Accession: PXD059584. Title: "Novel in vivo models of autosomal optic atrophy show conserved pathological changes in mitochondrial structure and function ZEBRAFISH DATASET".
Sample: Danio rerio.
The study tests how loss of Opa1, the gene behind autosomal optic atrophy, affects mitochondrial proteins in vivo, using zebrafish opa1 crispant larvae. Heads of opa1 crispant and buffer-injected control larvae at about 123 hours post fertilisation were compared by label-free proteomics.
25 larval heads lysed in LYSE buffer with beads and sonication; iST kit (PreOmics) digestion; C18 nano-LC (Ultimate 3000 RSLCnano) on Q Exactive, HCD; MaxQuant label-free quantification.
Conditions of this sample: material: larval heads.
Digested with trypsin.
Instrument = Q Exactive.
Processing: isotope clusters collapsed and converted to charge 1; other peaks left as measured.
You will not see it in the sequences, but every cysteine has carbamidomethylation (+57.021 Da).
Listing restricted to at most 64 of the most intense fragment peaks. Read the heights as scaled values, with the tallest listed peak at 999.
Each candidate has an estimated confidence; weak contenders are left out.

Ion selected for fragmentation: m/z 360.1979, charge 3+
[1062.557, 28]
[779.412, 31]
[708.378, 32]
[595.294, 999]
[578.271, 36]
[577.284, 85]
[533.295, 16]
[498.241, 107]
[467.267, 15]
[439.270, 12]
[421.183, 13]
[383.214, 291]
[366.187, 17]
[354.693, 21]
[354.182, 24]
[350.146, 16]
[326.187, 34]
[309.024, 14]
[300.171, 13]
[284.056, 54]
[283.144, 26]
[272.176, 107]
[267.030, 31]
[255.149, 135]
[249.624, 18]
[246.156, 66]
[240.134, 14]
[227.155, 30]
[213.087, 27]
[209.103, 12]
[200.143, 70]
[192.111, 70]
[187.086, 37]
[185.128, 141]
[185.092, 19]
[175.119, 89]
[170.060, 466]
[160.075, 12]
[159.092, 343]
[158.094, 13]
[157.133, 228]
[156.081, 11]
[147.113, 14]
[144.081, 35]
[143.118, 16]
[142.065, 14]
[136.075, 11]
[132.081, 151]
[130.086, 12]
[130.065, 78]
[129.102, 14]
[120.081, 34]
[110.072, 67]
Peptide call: WLAIPDHAR [firm]
Modifications: none
Formula: C50H75N15O12
Monoisotopic mass: 1077.5720 Da
Precursor mass error: -0.1 ppm
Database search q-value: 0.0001
Source protein: Enoyl-CoA delta isomerase 1, mitochondrial (eci1, A0A8M1P1C1)
Neutral mass: 1077.572 Da
Fragment matches: 110.072 [imm. H]; 157.133 [internal-LA-CO]; 158.094 [y1-NH3]; 159.092 [imm. W]; 175.119 [y1]; 185.092 [internal-PD-CO]; 185.128 [internal-LA]; 192.111 [y3^2+]; 209.103 [internal-HA]; 213.087 [internal-PD]; 246.156 [y2]; 249.624 [y4^2+]; 272.176 [a2]; 300.171 [b2]; 350.146 [internal-PDH]; 354.693 [y6^2+]; 366.187 [y3-NH3]; 383.214 [y3]; 421.183 [internal-PDHA]; 498.241 [y4]; 577.284 [y5-H2O]; 578.271 [y5-NH3]; 595.294 [y5]; 708.378 [y6]; 779.412 [y7]